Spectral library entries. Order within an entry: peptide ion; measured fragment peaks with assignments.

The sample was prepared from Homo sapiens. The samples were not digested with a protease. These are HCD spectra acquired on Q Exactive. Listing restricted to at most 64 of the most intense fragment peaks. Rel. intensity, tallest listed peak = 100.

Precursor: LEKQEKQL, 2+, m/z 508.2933
• 72.08 36
• 74.06 11
• 84.05 17 <imm E-H2O>
• 84.08 31 <imm K-NH3>
• 86.10 100 <imm L/I>
• 101.07 21 <imm Q>
• 102.06 19 <imm E>
• 104.07 29
• 110.07 28
• 120.08 8
• 122.08 32
• 129.10 77
• 132.10 13 <y1>
• 134.08 13
• 173.09 8
• 187.11 39
• 189.09 21
• 215.14 48 <a2>
• 217.08 36
• 231.10 9
• 240.13 18
• 242.15 17 <y2-H2O>
• 243.13 46 <b2>
• 260.16 15 <y2>
• 330.17 14
• 378.71 11 <b6 2+>
• 386.19 8
• 387.23 35 <y6 2+>
• 399.73 8
• 404.19 31
• 405.19 12
• 433.74 9 <b7-H2O 2+>
• 434.24 18 <b7-NH3 2+>
• 442.75 31 <b7 2+>
• 443.24 23 <y7-NH3 2+>
• 443.73 9
• 448.24 8
• 449.24 9
• 451.75 27 <y7 2+>
• 452.24 13
• 463.24 9
• 486.28 7
• 489.86 23
• 490.21 9
• 490.78 10
• 490.86 14
• 498.76 9
• 499.30 19
• 499.78 26 <p-NH3 2+>
• 500.27 21 <y4-NH3>
• 514.30 8 <internal KQEK>
• 526.86 8
• 544.87 16
• 585.30 12
• 586.30 14
• 624.34 8
• 628.33 16 <b5>
• 645.35 11 <y5>
• 685.36 7
• 756.43 22 <b6>
• 773.45 34 <y6>
• 798.45 10
• 828.39 11
• 902.50 11 <y7>
Confidence: secure, 99%

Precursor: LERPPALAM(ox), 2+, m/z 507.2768
• 72.08 16
• 73.07 2
• 74.02 9
• 84.05 3 <imm E-H2O>
• 84.08 10
• 86.10 39 <imm L/I>
• 89.06 6
• 102.06 6 <imm E>
• 104.07 3
• 120.08 5
• 122.08 3
• 129.10 12
• 132.10 7
• 133.09 7
• 136.08 8
• 138.06 2
• 147.10 4
• 149.03 4
• 159.08 2
• 166.05 100 <y1>
• 166.08 3
• 173.09 19 <y2-CH4SO>
• 187.07 2
• 201.09 7
• 201.12 5
• 215.14 6 <a2>
• 216.10 3
• 231.17 2
• 235.12 2
• 237.09 41 <y2>
• 243.13 4 <b2>
• 263.14 3
• 265.12 14
• 293.11 6
• 335.66 3
• 350.17 3 <y3>
• 357.21 2 <y4-CH4SO>
• 375.24 3
• 376.15 2
• 377.71 5
• 389.23 4 <b7 2+>
• 399.23 11 <b3>
• 407.25 6
• 424.75 4 <b8 2+>
• 428.27 2
• 475.28 11 <p-CH4SO 2+>
• 560.79 5
• 615.32 6 <y6>
• 636.38 4 <a6>
• 656.41 8
• 664.38 16 <b6>
• 670.31 3
• 701.43 2
• 723.38 2
• 749.47 17 <a7>
• 769.49 3
• 771.41 5 <y7>
• 777.46 43 <b7>
• 782.41 5
• 814.51 2
• 820.50 15 <a8>
• 848.50 42 <b8>
• 884.52 2
• 900.46 2 <y8>
Confidence: secure, 99%

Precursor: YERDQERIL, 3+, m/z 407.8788
• 86.10 88 <imm L/I>
• 87.04 4
• 91.05 5
• 101.07 6 <imm Q>
• 102.06 12 <imm E>
• 104.07 15
• 110.07 9
• 116.07 4
• 118.09 6
• 119.05 9
• 120.08 21
• 122.08 24
• 129.10 33
• 132.10 26 <y1>
• 136.08 100 <imm Y>
• 141.07 5
• 147.04 13
• 159.08 6
• 169.10 9
• 171.10 5
• 173.09 5
• 187.07 5
• 187.11 19
• 189.09 4
• 201.12 6
• 215.10 31
• 215.14 4
• 217.08 4
• 226.16 9
• 262.01 9
• 263.06 4
• 265.12 9 <a2>
• 283.18 5
• 314.17 4
• 343.23 8
• 350.07 32
• 365.05 7
• 378.06 4
• 400.26 19
• 401.18 4 <internal ERD>
• 401.25 8
• 401.59 4
• 417.25 5
• 426.91 4
• 456.75 5 <y7-NH3 2+>
• 464.78 4
• 465.26 26 <y7 2+>
• 473.24 5
• 489.22 8 <b7 2+>
• 501.30 37
• 512.26 4
• 520.78 20 <y8-H2O 2+>
• 529.29 4
• 529.78 81 <y8 2+>
• 544.35 7
• 544.84 9
• 546.29 8
• 553.35 13
• 560.81 4
• 600.37 45
• 633.32 4
• 641.36 4 <y5-NH3>
• 697.39 4
• 715.40 56
Confidence: secure, 98%